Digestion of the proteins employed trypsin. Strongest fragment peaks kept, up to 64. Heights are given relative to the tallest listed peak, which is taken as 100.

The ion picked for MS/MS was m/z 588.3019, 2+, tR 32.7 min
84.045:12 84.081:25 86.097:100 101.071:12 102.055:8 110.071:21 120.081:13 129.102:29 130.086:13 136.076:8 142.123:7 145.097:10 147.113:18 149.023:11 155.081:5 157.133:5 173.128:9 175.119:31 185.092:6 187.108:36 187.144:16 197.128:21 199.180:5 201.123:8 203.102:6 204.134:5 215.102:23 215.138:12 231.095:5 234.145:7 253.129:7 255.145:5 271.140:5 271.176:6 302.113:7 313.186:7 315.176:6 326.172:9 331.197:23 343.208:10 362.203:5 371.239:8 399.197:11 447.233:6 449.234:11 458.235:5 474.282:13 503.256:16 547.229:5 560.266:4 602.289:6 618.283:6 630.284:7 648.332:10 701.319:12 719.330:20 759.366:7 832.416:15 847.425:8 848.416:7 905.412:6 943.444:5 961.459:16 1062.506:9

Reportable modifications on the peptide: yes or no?
Nope.

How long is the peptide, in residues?
Its length is 10 residues.

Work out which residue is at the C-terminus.
R, that is, arginine.

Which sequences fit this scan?
ITELTDEQAR
Match confidence: 90%

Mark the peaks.
84.045 (immonium E-H2O); 86.097 (immonium L/I); 101.071 (immonium Q); 102.055 (immonium E); 175.119 (y1); 187.144 (a2); 197.128 (b2-H2O); 215.138 (b2); 326.172 (b3-H2O); 503.256 (y4); 618.283 (y5); 701.319 (y6-H2O); 719.330 (y6); 832.416 (y7); 943.444 (y8-H2O); 961.459 (y8); 1062.506 (y9)

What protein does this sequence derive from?
Adenosylhomocysteinase (A0A3Q0KJH3), residues 551 to 560 (shared; other genes: 1).

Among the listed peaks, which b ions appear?
b2.

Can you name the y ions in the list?
y1, y4, y5, y6, y7, y8 and y9.